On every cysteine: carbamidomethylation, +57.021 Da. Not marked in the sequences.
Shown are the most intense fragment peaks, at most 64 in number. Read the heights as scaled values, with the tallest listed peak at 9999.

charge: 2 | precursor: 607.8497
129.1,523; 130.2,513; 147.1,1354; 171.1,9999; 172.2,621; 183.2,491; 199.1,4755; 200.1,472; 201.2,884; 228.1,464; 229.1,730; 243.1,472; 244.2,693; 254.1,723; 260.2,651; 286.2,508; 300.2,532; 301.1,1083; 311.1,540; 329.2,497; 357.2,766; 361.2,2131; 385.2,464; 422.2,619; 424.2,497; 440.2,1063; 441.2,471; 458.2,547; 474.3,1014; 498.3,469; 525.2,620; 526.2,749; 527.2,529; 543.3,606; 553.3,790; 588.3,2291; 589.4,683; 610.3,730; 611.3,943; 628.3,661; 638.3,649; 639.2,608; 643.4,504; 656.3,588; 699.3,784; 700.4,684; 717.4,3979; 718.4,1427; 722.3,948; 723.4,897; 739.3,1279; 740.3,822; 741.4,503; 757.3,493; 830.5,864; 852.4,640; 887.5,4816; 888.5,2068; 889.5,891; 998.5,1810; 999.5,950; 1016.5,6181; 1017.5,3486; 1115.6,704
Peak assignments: 129.1 (y1-H2O), 147.1 (y1), 171.1 (a2), 199.1 (b2), 243.1 (y2-NH3), 260.2 (y2), 300.2 (a3), 311.1 (b3-NH3), 357.2 (a4), 361.2 (y3), 385.2 (b4), 474.3 (y4), 498.3 (b5), 588.3 (y5), 589.4 (y5 M+1), 699.3 (y6-H2O), 717.4 (y6), 718.4 (y6 M+1), 741.4 (b7), 830.5 (y7), 887.5 (y8), 888.5 (y8 M+1), 998.5 (y9-H2O), 1016.5 (y9), 1017.5 (y9 M+1), 1115.6 (y10)
Interpretation: VVEGIENLTIK
Estimated probability: 90%
PTMs: none; Chemical formula: C54H95N13O18; Error: -5.7 ppm; Intensity explained: 67%; Backbone bonds with an ion: 10 of 10; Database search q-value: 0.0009; Organism: Trichodesmium erythraeum; Order not fixed by the main ion series: none

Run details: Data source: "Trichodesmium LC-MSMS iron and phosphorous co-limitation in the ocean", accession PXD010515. Species of origin: Trichodesmium erythraeum IMS101. Recorded for this sample: strain: IMS101. Digestion: trypsin. The spectra were recorded on Orbitrap Fusion. Expect fragment mass errors of up to 0.5 m/z.